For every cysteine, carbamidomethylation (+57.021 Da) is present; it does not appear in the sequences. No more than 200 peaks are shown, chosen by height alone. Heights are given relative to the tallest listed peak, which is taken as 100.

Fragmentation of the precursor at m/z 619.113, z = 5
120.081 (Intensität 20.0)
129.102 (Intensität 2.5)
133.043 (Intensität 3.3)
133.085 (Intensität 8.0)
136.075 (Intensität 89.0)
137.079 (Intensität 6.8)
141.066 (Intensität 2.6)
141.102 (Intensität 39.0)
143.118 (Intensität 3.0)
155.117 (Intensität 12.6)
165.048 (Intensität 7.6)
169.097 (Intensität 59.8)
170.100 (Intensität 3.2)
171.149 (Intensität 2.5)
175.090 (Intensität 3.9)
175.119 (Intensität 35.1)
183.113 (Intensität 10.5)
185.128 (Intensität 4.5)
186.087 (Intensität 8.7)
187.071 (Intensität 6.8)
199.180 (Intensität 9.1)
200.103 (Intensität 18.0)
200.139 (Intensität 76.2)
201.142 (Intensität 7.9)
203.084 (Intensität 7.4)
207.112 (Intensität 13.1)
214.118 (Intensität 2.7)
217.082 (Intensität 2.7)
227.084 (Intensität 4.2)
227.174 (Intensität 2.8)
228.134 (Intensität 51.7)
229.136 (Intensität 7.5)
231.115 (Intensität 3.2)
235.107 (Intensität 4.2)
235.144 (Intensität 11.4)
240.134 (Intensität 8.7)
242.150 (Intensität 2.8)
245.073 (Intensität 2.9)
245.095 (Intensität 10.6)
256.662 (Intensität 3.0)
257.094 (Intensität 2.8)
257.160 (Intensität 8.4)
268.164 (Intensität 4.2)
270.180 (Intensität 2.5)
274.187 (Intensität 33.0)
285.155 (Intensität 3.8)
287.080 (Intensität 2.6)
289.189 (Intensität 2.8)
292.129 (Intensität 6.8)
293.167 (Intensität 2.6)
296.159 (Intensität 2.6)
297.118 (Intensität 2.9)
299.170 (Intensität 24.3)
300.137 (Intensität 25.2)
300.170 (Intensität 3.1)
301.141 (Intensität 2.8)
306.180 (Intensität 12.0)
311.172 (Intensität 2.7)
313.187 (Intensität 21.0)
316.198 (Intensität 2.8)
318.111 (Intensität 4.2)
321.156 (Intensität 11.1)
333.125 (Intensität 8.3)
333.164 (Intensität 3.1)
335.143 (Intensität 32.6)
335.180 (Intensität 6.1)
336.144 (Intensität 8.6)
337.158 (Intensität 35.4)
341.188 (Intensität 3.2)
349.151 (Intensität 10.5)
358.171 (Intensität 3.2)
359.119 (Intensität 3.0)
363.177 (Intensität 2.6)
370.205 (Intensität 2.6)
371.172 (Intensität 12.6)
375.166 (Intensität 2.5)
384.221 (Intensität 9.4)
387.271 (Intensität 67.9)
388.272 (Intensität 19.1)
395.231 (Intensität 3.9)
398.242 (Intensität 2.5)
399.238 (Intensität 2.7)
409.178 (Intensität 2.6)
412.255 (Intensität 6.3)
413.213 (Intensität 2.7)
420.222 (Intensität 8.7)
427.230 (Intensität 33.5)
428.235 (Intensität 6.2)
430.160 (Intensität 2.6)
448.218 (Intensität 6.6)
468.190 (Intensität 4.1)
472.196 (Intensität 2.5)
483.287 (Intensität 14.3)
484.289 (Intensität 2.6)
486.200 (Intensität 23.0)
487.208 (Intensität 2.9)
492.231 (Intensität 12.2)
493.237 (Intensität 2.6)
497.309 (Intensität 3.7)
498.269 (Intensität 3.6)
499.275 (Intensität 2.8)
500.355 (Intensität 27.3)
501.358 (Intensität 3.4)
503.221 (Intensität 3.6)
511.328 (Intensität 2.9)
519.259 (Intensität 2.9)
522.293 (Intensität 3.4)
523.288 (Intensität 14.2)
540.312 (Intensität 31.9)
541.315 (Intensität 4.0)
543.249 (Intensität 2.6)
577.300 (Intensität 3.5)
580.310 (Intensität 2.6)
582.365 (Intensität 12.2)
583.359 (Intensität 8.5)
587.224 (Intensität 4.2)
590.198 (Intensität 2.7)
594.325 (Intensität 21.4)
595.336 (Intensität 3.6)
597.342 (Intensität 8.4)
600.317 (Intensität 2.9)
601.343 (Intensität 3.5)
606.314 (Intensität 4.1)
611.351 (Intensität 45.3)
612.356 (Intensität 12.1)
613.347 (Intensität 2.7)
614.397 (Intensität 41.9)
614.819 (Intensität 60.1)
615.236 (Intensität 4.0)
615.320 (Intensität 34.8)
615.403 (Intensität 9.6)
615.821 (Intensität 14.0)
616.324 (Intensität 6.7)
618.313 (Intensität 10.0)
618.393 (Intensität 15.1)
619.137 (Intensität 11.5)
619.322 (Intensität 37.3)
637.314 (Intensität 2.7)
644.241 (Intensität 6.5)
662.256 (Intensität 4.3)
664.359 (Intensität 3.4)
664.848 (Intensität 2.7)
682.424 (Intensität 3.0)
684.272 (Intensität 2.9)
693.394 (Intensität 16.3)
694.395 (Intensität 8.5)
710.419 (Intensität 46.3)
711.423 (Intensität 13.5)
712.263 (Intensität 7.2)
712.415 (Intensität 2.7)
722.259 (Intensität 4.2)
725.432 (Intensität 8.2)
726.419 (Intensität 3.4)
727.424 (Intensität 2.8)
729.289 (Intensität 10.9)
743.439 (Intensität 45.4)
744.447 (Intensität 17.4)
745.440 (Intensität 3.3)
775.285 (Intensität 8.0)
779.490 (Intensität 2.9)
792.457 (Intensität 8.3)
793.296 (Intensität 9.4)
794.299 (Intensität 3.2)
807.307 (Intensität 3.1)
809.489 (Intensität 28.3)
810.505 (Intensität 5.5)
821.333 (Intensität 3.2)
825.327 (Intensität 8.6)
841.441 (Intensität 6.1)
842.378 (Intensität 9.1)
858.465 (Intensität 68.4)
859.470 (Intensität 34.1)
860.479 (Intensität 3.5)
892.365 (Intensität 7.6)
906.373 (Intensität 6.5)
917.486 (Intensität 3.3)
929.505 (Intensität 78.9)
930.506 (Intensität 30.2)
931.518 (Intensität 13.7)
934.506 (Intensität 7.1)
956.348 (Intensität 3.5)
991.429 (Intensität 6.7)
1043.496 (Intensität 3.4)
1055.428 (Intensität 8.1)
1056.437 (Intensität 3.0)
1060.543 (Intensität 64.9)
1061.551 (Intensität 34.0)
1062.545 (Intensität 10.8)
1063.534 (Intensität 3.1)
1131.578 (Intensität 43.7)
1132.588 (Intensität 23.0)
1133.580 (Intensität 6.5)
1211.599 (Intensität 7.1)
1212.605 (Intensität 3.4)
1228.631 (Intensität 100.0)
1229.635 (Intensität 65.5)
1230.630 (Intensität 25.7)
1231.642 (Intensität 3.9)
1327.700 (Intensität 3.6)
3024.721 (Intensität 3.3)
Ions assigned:
y1+	175.119
y2+	274.187
y3+	387.271
y4+	500.355
y5+	614.397
y6+	743.439
y7+	858.465
y8+	929.505
y9+	1060.543
y10+	1131.578
y11+	1228.631
y11++	614.819
y12+	1327.700
y12++	664.359
b2+	228.134
b3+	299.170
b4+	427.230
b5+	540.312
b6+	611.351
b7+	710.419
b8+	809.489
y2-NH3+	257.160
y6-H2O+	725.432
y6-NH3+	726.419
y7-NH3+	841.441
y11-NH3+	1211.599
b5-NH3+	523.288
b6-NH3+	594.325
b7-NH3+	693.394
b8-NH3+	792.457
a2+	200.139
a6+	583.359
a7+	682.424
int. PA-CO	141.102
int. PA	169.097
int. AM-CO	175.090
int. IA	185.128
int. AGG	186.087
int. AD	187.071
int. II-CO	199.180
int. AQ	200.103
int. AM	203.084
int. AY-CO	207.112
int. II	227.174
int. VM	231.115
int. AY	235.107
int. QI	242.150
int. VPA	268.164
int. AVV	270.180
int. GAY	292.129
int. PAM	300.137
int. IAQ	313.187
int. MAD	318.111
int. CTA	333.125
int. GGAY	349.151
int. DEN	359.119
int. PAMA	371.172
int. VMGS	375.166
int. AQIA	384.221
int. QIAV	412.255
int. PAMAD	486.200
immonium C(cam)	133.043
immonium Y	136.075
immonium Y 13C	137.079
int. PA 13C	170.100
a2+ 13C	201.142
b2+ 13C	229.136
int. PAM 13C	301.141
y3+ 13C	388.272
b4+ 13C	428.235
int. PAMAD 13C	487.208
y4+ 13C	501.358
b5+ 13C	541.315
b6+ 13C	612.356
y11++ 13C	615.320
y11++ 13C2	615.821
y11++ 13C3	616.324
b7-NH3+ 13C	694.395
b7+ 13C	711.423
y6-NH3+ 13C	727.424
y6+ 13C	744.447
y7+ 13C	859.470
y7+ 13C2	860.479
y8+ 13C	930.506
y9+ 13C	1061.551
y9+ 13C2	1062.545
y10+ 13C	1132.588
y11-NH3+ 13C	1212.605
y11+ 13C	1229.635
y11+ 13C2	1230.630
y11+ 13C3	1231.642
Candidate: NIAQIAVVMGSCTAGGAYVPAMADENIIVR
Confidence: 0.99
Alternatives: none
Modifications: only the fixed ones | Chemical formula: C132H219N37O42S3 | Monoisotopic mass: 3090.5300 Da | Explained intensity: 74% | Protein match: Methylcrotonoyl-CoA carboxylase beta chain, mitochondrial (MCCC2, Q9HCC0) | Location: 205-234 | Residues the ladder does not order: N1-I2, M9-Y18

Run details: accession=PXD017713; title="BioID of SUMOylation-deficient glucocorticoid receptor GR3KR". The sample under study is from Homo sapiens. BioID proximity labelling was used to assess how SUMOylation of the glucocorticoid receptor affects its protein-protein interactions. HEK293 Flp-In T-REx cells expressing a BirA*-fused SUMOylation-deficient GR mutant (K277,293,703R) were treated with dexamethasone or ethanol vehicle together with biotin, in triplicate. Sample conditions: strain: Flp-In 293 T-REx; material: cells; genotype: BirA*-GR3KR SUMOylation-deficient glucocorticoid receptor (K277,293,703R), tetracycline-inducible; treatment: dexamethasone; time: 6 h; extract: Strep-Tactin biotin pull-down. Digestion was done with trypsin. Spectra were acquired by HCD fragmentation; the instrument was LTQ Orbitrap Elite.